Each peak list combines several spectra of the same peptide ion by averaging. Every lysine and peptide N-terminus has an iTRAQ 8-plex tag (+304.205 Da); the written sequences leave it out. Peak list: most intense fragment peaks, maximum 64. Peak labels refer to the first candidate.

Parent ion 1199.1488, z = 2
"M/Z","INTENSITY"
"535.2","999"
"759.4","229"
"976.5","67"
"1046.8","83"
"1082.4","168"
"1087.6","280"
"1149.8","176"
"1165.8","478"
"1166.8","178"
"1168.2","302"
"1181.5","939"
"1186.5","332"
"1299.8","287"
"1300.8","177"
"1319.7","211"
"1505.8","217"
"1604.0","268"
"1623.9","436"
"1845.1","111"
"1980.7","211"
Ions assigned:
mz,ion
535.2,b2 +DD
1046.8,b14(2+)
759.4,y7-NH3
1299.8,y12-H2O
1845.1,y14-H2O
1604.0,b9-H2O
1165.8,a5
1300.8,y12-H2O+i
Peptide: DDLKLPTDDGLTAQMR
Assignment confidence: 60%
Close rivals: n/a

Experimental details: The sample was taken from Arabidopsis thaliana. Precursors were fragmented using CID. Fragment m/z values are accurate only to about 0.5.